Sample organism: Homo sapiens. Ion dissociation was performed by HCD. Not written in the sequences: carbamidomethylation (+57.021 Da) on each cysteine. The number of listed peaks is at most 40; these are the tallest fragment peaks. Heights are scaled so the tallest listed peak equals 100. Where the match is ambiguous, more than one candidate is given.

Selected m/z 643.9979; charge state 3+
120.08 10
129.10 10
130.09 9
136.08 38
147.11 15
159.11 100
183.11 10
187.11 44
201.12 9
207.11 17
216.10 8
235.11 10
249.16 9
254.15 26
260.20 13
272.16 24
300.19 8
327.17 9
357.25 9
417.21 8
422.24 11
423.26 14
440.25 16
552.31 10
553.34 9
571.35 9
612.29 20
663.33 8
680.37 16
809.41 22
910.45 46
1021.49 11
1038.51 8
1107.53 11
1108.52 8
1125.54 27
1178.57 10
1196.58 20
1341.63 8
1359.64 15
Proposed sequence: SVLSAIYASQTEQEYLK
Probability: 0.99
Modified residues: none; Precursor mass error: -0.6 ppm; Backbone bonds with an ion: 13 of 16; Protein: Protein SAAL1 (SAAL1, Q96ER3); Location: 328-344; Order not fixed by the main ion series: S1-V2, S4-I6
Identified fragments: a2 = 159.11; y7 = 910.45; b2 = 187.11; imm Y = 136.08; y9 = 1125.54; internal LSA-H2O = 254.15; internal LSA = 272.16; y6 = 809.41; y10 = 1196.58; internal YA-CO = 207.11; b5-H2O = 440.25; y5 = 680.37; y1 = 147.11; y11 = 1359.64; y3 = 423.26; y2 = 260.20; y8-NH3 = 1021.49; y9-H2O = 1107.53; internal LS-H2O = 183.11; y4 = 552.31; internal YA = 235.11; y10-H2O = 1178.57; y1-H2O = 129.10; internal LS = 201.12; y1-NH3 = 130.09; b6-H2O = 553.34; b6 = 571.35; y8 = 1038.51; y11-H2O = 1341.63; y9-NH3 = 1108.52; b3 = 300.19; y5-NH3 = 663.33; internal SQ = 216.10